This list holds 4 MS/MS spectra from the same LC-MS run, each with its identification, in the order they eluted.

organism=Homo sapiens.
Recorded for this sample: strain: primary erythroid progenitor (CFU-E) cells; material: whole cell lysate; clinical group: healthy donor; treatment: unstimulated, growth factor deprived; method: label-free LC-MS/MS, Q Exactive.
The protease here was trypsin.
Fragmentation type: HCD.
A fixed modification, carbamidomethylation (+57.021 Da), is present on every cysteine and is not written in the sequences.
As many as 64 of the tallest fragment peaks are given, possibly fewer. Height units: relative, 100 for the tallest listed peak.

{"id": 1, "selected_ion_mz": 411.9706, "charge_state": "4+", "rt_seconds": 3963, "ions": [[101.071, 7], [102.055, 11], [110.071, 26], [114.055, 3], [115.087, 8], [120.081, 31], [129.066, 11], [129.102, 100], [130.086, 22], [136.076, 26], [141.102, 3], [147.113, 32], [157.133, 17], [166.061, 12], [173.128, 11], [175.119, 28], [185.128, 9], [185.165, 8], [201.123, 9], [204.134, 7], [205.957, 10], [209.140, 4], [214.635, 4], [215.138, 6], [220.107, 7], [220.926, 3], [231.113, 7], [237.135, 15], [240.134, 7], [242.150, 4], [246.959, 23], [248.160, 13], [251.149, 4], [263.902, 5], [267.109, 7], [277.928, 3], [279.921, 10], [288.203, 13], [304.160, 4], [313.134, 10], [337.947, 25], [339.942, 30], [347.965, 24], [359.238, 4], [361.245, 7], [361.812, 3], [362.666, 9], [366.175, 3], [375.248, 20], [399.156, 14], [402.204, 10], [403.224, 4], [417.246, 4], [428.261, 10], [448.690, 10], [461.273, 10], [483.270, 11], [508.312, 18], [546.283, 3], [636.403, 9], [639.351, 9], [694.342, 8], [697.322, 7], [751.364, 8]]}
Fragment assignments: {"y1": 147.113, "y2": 248.160, "y3": 361.245, "y4": 508.312, "y5": 636.403, "y6++": 375.248, "y8++": 461.273, "b2": 237.135, "b3": 366.175, "b6++": 362.666, "b8++": 448.690, "y1-H2O": 129.102, "y1-NH3": 130.086, "a2": 209.140, "E immonium": 102.055, "H immonium": 110.071, "F immonium": 120.081}
Likeliest peptide: VHEKDN[Deamidated]GDIKFLTK
Match confidence: 99%
Bonds covered: 9 of 13; Taxon: Homo sapiens; Order not fixed by the main ion series: V1-H2, K4-N6, G7-D8

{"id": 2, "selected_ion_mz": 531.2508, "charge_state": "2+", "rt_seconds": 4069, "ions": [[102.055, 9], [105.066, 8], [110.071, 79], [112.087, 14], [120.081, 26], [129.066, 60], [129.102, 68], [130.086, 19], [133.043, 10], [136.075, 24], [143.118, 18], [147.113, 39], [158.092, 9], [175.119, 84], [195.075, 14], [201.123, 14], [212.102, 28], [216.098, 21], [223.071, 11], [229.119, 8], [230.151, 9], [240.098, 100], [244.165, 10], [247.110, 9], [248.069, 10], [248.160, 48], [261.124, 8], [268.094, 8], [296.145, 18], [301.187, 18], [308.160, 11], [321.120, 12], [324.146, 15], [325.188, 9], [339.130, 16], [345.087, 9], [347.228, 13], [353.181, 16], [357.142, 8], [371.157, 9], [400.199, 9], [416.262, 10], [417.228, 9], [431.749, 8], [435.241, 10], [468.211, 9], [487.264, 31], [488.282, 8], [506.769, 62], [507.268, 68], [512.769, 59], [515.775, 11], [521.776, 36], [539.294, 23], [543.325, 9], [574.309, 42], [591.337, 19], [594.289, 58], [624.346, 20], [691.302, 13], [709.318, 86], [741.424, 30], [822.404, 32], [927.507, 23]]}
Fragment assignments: {"y1": 147.113, "y2": 248.160, "y3": 347.228, "y5": 594.289, "y6": 709.318, "y7": 822.404, "b2": 240.098, "b3": 353.181, "b4": 468.211, "y1-H2O": 129.102, "y1-NH3": 130.086, "y2-H2O": 230.151, "y6-H2O": 691.302, "b2-NH3": 223.071, "a2": 212.102, "a3": 325.188, "C(cam) immonium": 133.043}
Likeliest peptide: [Gln->pyro-Glu]-QQLDSCVTK
Match confidence: 99%
Bonds covered: 6 of 8; Taxon: Homo sapiens; Order not fixed by the main ion series: Q1-Q2, S5-C6

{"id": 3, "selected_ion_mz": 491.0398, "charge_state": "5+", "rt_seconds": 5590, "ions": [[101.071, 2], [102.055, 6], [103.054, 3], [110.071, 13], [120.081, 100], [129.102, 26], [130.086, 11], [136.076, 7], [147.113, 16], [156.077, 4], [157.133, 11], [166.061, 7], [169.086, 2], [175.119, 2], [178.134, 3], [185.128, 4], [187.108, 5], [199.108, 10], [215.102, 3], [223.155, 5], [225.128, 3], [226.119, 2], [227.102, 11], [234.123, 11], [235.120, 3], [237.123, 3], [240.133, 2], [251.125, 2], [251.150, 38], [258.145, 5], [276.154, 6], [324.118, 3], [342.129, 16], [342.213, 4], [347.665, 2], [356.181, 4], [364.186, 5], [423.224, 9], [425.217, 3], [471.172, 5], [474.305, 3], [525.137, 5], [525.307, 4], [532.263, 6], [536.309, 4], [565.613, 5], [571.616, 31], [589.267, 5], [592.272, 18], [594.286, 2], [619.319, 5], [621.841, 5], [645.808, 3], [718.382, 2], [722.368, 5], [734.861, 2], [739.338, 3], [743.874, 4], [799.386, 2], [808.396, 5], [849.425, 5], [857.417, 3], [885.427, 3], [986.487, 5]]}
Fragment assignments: {"y1": 147.113, "y2": 276.154, "y3": 423.224, "y4": 536.309, "y6": 722.368, "y7": 885.427, "y8": 986.487, "y10++": 621.841, "y12++": 743.874, "y13++": 808.396, "y14+++": 571.616, "b2": 251.150, "b5": 592.272, "b6": 739.338, "y1-H2O": 129.102, "y1-NH3": 130.086, "y2-H2O": 258.145, "y12-H2O++": 734.861, "y13-H2O++": 799.386, "a2": 223.155, "PE-CO internal": 199.108, "PE internal": 227.102, "HP internal": 235.120, "PED-H2O internal": 324.118, "PED internal": 342.129, "PEED internal": 471.172, "E immonium": 102.055, "H immonium": 110.071, "F immonium": 120.081, "Y immonium": 136.076}
Likeliest peptide: LHPEDFPEEDKKTYGEIFEK
Match confidence: 99%
Bonds covered: 13 of 19; Taxon: Homo sapiens; Order not fixed by the main ion series: L1-H2, P3-D5, E9-D10, G15-E16

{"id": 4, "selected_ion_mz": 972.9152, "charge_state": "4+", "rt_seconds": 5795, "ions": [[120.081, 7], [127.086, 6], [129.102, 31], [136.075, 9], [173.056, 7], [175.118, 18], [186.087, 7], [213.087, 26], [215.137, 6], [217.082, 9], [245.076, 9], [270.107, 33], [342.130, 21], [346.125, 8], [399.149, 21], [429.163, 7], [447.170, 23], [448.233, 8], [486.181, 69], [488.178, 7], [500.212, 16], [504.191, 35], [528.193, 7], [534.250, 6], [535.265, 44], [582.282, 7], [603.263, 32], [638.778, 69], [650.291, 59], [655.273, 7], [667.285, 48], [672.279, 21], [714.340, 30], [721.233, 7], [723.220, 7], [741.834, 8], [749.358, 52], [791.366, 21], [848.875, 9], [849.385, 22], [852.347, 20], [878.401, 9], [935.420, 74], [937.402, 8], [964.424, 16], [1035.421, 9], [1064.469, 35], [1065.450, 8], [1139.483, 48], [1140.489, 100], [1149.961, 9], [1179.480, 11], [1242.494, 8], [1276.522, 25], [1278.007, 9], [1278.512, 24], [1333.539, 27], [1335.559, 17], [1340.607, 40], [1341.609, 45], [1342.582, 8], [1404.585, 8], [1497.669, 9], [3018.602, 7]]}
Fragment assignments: {"y1": 175.118, "y3": 448.233, "y4": 535.265, "y5": 650.291, "y6": 749.358, "y7": 878.401, "y8": 935.420, "y9": 1064.469, "y10": 1179.480, "y11": 1276.522, "y11++": 638.778, "y12": 1333.539, "y12++": 667.285, "y13": 1404.585, "b7": 849.385, "b8": 964.424, "b12++": 741.834, "b13++": 791.366, "b14++": 848.875, "b17++": 1035.421, "b20++": 1149.961, "b22++": 1242.494, "b23++": 1278.007, "b23+++": 852.347, "DG internal": 173.056, "GQ internal": 186.087, "PD internal": 213.087, "DE-CO internal": 217.082, "DE internal": 245.076, "GPD internal": 270.107, "PDE internal": 342.130, "GPDE internal": 399.149, "PDEGE internal": 528.193, "F immonium": 120.081, "Y immonium": 136.075, "b23++ isotope": 1278.512}
Likeliest peptide: KVDVDEYDENKFVDEEDGGDGQAGPDEGEVDSCLR picked at isotope +1
Match confidence: 85%
Bonds covered: 19 of 34; Taxon: Homo sapiens; Order not fixed by the main ion series: K1-Y7, E9-F12, E15-D17, G18-D20, G21-Q22, C33-L34